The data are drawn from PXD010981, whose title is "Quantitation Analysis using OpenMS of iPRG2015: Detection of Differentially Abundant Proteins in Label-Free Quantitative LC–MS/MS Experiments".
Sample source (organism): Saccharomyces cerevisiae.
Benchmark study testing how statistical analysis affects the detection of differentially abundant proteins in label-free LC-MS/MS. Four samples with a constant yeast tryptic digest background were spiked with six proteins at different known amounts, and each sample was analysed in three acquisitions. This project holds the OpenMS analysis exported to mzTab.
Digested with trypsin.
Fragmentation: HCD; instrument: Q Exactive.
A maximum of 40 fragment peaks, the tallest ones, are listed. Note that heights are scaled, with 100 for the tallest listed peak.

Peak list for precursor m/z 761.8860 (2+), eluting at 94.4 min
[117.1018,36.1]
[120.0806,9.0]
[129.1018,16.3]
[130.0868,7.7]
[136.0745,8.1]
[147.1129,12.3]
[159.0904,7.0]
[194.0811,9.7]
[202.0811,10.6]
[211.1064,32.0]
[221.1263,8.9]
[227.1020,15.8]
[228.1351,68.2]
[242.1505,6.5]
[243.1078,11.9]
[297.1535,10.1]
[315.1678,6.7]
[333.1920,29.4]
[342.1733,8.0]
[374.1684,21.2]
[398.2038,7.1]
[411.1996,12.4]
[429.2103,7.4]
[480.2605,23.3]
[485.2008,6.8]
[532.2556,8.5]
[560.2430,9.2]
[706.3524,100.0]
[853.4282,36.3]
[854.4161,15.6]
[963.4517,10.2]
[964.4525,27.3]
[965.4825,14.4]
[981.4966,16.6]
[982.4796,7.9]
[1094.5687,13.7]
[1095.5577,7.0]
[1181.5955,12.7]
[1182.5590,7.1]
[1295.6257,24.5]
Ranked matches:
#1 VQNSIQFPEFWK | 99%
Modifications: none | Molecular formula: C73H103N17O19 | Monoisotopic mass: 1521.7616 Da | Mass error: -2.7 ppm | Explained intensity: 78% | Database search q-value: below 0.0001 | Source protein: rDNA transcriptional regulator POL5 (POL5, P39985) | Organism: Saccharomyces cerevisiae
Peak assignments:
- 706.3524: y5
- 228.1351: b2
- 853.4282: y6
- 211.1064: b2-NH3
- 333.1920: y2
- 964.4525: y7-NH3
- 1295.6257: y10
- 480.2605: y3
- 374.1684: int. FPE
- 981.4966: y7
- 129.1018: y1-H2O
- 227.1020: int. PE
- 1094.5687: y8
- 1181.5955: y9
- 411.1996: b4-H2O
- 147.1129: y1
- 243.1078: int. QN
- 202.0811: int. NS
- 297.1535: int. NSI-H2O
- 120.0806: imm F
- 342.1733: b3
- 130.0868: y1-NH3
- 429.2103: b4
- 159.0904: imm W
- 315.1678: int. NSI
- 242.1505: int. IQ